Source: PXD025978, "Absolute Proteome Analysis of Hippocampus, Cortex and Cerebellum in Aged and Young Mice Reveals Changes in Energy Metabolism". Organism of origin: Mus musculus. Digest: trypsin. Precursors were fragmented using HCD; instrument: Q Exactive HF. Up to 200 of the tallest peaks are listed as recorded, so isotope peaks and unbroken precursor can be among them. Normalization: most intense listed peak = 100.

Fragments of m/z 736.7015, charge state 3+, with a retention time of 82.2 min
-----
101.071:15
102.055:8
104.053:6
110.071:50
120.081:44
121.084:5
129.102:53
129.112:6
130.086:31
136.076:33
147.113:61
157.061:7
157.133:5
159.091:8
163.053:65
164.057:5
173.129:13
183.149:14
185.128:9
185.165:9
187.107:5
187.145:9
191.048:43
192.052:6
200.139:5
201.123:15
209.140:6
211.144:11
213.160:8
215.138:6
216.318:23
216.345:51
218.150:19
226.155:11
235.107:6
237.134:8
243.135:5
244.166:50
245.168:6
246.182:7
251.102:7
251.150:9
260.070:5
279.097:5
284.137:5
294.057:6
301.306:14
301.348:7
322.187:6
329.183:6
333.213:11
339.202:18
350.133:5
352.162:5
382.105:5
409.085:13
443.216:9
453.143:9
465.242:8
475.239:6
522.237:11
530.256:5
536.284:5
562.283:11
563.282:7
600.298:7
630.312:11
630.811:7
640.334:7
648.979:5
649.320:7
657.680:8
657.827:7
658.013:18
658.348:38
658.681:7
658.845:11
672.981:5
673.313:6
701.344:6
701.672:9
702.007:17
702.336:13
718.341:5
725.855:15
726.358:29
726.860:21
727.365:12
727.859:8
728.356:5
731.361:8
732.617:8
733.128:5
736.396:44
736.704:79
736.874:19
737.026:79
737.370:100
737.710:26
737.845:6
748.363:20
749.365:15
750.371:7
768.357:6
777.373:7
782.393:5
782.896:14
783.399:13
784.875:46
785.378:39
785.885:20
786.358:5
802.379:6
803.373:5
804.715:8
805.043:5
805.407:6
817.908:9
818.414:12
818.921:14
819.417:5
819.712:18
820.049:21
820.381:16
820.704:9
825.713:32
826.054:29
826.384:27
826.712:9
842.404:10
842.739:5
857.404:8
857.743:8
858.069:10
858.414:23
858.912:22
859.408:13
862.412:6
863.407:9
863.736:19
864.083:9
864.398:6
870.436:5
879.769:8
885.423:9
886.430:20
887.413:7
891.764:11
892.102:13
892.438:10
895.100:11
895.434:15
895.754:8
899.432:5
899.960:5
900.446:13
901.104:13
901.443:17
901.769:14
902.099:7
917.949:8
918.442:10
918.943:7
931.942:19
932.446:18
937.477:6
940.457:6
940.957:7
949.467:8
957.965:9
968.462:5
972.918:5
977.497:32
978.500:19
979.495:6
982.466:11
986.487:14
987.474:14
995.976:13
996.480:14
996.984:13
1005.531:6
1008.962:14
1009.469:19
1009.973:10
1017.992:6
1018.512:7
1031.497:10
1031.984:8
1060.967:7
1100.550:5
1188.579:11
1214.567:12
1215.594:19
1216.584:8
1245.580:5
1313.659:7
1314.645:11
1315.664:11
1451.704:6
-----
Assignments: [(101.071, "immonium Q"), (120.081, "immonium F"), (121.084, "immonium F M+1"), (129.102, "y1-H2O"), (129.112, "immonium R"), (130.086, "y1-NH3"), (136.076, "immonium Y"), (147.113, "y1"), (200.139, "y2-H2O"), (201.123, "y2-NH3"), (218.150, "y2"), (329.183, "y3-NH3"), (475.239, "y8++"), (522.237, "b4"), (530.256, "b8++"), (630.312, "b10++"), (630.811, "b10++ M+1"), (640.334, "y5"), (736.704, "p+++"), (784.875, "b13++"), (785.378, "b13++ M+1"), (785.885, "b13++ M+2"), (858.414, "b14++"), (858.912, "b14++ M+1"), (859.408, "b14++ M+2"), (931.942, "b15++"), (932.446, "b15++ M+1"), (949.467, "y8"), (987.474, "b16-NH3++"), (995.976, "b16++"), (996.480, "b16++ M+1"), (996.984, "b16++ M+2"), (1031.497, "b17++")]
Suggested sequence: SRYDYFARTVPPDFFQAK
P(correct): 90%
Mods: none
Formula: C104H146N26O28
Calculated mass: 2207.0800 Da
Mass error: +1.2 ppm
Backbone bonds with an ion: 8 of 17
From protein: Metabotropic glutamate receptor 2 (Grm2, Q14BI2)
Position in protein: 176-193
Protein's organism: Mus musculus
Measured neutral mass: 2207.083 Da